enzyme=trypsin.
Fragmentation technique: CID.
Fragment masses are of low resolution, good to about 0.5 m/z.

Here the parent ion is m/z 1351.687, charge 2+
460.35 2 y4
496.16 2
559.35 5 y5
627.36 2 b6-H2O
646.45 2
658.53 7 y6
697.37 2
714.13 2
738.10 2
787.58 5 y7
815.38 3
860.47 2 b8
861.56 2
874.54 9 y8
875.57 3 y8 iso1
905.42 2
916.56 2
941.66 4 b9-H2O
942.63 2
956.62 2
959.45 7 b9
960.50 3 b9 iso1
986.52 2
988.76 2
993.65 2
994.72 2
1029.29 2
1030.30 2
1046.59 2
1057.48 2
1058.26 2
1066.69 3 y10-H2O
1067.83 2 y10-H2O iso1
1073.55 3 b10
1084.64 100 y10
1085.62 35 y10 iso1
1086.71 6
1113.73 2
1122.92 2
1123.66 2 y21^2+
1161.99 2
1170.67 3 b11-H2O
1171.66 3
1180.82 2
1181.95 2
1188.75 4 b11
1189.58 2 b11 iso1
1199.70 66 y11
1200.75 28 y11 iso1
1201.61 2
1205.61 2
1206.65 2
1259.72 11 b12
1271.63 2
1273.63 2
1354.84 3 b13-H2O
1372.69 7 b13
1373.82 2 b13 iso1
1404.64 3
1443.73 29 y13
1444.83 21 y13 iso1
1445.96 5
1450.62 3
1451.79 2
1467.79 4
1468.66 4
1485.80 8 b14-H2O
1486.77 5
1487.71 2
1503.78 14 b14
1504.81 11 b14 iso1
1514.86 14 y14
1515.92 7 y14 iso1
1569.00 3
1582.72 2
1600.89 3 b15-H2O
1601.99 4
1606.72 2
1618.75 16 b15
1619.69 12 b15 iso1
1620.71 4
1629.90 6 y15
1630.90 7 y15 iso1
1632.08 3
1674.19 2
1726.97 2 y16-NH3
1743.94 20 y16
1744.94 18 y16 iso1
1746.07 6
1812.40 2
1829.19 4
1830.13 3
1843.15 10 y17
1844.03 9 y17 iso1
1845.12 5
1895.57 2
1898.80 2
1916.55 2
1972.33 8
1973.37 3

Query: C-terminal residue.
R, arginine.

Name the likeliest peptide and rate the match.
1. TIEITSSQVNDALMDPLSEVVDAVR (99%)

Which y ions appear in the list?
y4, y5, y6, y7, y8, y10, y11, y13, y14, y15, y16, y17 and y21.

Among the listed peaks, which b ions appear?
b8, b9, b10, b11, b12, b13, b14 and b15.

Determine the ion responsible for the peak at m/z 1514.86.
m/z 1514.86 = y14; the last 14 residues (ALMDPLSEVVDAVR), charge 1+.